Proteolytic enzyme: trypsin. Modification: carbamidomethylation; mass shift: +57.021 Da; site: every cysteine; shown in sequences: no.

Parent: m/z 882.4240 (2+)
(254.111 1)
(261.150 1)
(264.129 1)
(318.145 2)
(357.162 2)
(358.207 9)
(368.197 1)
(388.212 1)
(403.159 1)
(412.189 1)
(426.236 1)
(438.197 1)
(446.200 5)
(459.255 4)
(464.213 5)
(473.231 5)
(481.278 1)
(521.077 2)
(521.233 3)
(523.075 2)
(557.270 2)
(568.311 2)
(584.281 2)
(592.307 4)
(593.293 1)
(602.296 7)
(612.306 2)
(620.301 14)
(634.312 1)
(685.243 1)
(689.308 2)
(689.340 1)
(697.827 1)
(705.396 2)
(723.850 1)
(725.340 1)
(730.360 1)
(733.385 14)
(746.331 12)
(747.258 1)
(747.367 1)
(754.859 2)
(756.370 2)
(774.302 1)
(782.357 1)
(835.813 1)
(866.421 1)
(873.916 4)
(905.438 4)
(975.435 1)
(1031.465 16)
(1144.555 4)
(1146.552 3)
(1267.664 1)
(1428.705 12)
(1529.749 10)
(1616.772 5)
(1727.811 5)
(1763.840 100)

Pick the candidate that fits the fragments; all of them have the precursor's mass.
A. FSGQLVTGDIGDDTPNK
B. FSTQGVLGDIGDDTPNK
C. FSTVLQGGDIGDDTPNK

B
b and y ions with a match: 9 for A, 14 for B and 10 for C.

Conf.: almost certain
Fragment ions:
* 318.145 = b3-H2O
* 358.207 = y3
* 446.200 = b4-H2O
* 459.255 = y4
* 464.213 = b4
* 521.233 = b5
* 592.307 = a6
* 602.296 = b6-H2O
* 620.301 = b6
* 689.308 = y6
* 705.396 = a7
* 733.385 = b7
* 746.331 = y7
* 756.370 = y15-H2O^2
* 873.916 = parent-NH3^2
* 905.438 = b9
* 1031.465 = y10
* 1144.555 = y11
* 1428.705 = y14
* 1529.749 = y15
* 1616.772 = y16
* 1763.840 = parent